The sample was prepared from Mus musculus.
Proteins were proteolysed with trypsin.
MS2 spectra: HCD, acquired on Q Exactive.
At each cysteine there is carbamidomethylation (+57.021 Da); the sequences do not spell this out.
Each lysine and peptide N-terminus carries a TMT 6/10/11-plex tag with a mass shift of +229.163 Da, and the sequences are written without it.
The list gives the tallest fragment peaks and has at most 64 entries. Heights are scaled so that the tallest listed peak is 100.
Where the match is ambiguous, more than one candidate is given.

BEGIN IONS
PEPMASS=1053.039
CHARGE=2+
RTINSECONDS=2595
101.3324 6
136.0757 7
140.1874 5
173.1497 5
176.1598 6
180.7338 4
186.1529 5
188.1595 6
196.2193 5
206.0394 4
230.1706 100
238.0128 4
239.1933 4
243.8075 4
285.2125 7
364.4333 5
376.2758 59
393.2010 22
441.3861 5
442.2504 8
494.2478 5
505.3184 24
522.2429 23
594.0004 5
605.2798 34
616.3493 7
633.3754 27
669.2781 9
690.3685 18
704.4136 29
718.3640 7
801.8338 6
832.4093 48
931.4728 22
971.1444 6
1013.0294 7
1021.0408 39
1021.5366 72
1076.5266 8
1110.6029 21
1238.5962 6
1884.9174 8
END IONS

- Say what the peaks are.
  376.2758: y1+ +K
505.3184: y2+ +E
633.3754: y3+ +Q
704.4136: y4+ +A
1110.6029: y8+
393.2010: b1+ +M(+31.99)
522.2429: b2+ +E
669.2781: b3+ +M(+15.99)
616.3493: y3-NH3+
605.2798: b3-CH4SO+
718.3640: b4-CH4SO+
832.4093: b5-CH4SO+
931.4728: b6-CH4SO+
1238.5962: b9-CH4SO+
494.2478: a2+
1021.0408: precursor-CH4SO++
136.0757: imm. Y
230.1706: cleaved tag
1021.5366: precursor-CH4SO++ 13C

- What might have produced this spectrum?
  M(+31.99)EM(+15.99)INVSGYVAQEK 90%

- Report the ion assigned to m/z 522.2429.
  m/z 522.2429 is identified as b2+, representing the first 2 residues (ME), charge 1+.